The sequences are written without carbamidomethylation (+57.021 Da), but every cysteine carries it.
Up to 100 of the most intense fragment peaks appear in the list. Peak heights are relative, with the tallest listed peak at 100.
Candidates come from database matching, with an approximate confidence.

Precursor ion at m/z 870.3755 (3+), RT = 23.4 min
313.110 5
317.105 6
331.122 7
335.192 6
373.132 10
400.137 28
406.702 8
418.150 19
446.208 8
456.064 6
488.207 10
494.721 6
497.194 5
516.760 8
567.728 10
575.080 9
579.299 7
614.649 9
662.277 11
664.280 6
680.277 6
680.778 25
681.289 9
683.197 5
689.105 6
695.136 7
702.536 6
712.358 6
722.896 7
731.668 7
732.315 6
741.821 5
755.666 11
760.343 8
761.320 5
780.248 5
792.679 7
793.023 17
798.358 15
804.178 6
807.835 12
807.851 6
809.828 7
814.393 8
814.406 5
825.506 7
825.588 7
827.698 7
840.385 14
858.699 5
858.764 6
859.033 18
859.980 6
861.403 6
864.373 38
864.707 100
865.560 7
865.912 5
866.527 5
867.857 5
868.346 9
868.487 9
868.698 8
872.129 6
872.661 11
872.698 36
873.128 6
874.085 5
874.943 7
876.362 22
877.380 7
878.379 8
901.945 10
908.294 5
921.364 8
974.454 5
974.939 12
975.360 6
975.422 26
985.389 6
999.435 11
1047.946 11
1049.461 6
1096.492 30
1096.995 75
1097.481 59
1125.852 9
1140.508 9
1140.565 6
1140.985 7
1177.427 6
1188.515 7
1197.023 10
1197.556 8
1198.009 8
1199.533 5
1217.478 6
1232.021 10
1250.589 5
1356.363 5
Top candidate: ESNSPFPVHPGTPECCTHEGLEK
Probability correct: 90%
Other contenders: none
Formula: C110H165N31O39S2; Calculated monoisotopic mass: 2608.1322 Da; Precursor error: -10.6 ppm; Matched intensity: 39%; Bonds covered: 10 of 22; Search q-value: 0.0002; Precursor neutral mass: 2608.105 Da; Termini: one end was not made by the enzyme; Stretches of unproven order: E1-S2, P7-V8, P10-T12, P13-T17, H18-E22
Explained peaks: 712.358 = y6, 680.277 = y11^2+, 807.851 = y14^2+, 876.362 = y15^2+, 974.454 = y17^2+, 1047.946 = y18^2+, 1096.492 = y19^2+, 760.343 = y20^3+, 1197.023 = y21^2+, 798.358 = y21^3+, 331.122 = b3, 418.150 = b4, 662.277 = b6, 1250.589 = b12, 1232.021 = b22^2+, 867.857 = y15-NH3^2+, 1188.515 = y21-NH3^2+, 313.110 = b3-H2O, 400.137 = b4-H2O, 497.194 = b5-H2O, 840.385 = b8-H2O, 864.373 = prec-H2O^3+, 864.707 = prec-NH3^3+, 1096.995 = y19^2+ 13C

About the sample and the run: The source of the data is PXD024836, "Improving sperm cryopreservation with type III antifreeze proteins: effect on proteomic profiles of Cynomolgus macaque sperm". Conditions of this sample: organism: Macaca fascicularis; material: sperm. Enzymatic digestion was performed using trypsin. Instrument for these spectra: timsTOF Pro.